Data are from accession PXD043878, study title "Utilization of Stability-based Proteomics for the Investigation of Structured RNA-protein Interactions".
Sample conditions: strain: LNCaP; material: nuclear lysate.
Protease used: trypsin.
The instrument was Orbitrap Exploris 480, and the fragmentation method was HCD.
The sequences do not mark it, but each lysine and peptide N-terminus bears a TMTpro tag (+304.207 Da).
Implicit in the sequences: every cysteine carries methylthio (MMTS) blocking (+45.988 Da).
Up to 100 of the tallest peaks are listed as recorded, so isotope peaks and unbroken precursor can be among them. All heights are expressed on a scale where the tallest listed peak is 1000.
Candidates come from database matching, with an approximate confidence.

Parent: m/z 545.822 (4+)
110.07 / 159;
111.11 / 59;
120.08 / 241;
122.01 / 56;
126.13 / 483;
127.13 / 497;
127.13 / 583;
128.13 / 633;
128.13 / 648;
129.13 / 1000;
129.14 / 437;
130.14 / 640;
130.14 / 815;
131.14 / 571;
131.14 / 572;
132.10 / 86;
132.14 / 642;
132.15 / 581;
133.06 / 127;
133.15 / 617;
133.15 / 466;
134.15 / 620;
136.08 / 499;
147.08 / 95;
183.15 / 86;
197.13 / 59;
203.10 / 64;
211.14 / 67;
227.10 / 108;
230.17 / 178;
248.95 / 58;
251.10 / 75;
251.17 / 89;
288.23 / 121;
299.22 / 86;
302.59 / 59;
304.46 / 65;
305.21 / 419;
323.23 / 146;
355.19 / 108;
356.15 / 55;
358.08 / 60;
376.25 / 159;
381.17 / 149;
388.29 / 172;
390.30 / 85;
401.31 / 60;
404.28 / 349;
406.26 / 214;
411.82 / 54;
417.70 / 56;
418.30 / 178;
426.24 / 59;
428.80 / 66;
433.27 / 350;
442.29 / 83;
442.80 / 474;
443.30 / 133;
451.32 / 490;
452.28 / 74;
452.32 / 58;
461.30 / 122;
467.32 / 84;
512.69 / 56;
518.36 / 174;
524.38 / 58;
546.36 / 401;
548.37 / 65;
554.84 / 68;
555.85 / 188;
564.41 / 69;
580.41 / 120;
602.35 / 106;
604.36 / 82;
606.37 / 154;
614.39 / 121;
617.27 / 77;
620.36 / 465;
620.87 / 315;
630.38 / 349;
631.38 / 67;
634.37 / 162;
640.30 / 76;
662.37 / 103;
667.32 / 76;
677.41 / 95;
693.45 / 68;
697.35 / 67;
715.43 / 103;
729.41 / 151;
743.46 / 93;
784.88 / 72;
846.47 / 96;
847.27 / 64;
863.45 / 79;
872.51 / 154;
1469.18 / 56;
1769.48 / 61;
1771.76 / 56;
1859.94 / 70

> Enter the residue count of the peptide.
10 amino acid residues.

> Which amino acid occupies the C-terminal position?
Lysine, K.

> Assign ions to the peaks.
451.32 y1, 614.39 y2, 729.41 y3, 452.28 b1, 442.80 b2²⁺, 555.85 b4²⁺, 620.36 b5²⁺, 356.15 int PEE, 120.08 imm(F), 136.08 imm(Y), 305.21 tag ion, 126.13 tag reporter, 127.13 tag reporter, 127.13 tag reporter, 128.13 tag reporter, 128.13 tag reporter, 129.13 tag reporter, 129.14 tag reporter, 130.14 tag reporter, 130.14 tag reporter, 131.14 tag reporter, 131.14 tag reporter, 132.14 tag reporter, 132.15 tag reporter, 133.15 tag reporter, 133.15 tag reporter, 134.15 tag reporter, 443.30 b2²⁺ M+1, 452.32 y1 M+1, 620.87 b5²⁺ M+1

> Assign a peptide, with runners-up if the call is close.
FKPEELVDYK
Estimated confidence: very high, 99%

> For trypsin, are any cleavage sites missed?
No.

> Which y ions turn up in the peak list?
y1, y2 and y3.

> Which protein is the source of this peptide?
Putative nucleoside diphosphate kinase (NME2P1, O60361), residues 119 to 128; the same sequence is also encoded elsewhere (other genes: 1).

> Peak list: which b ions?
b1, b2, b4 and b5.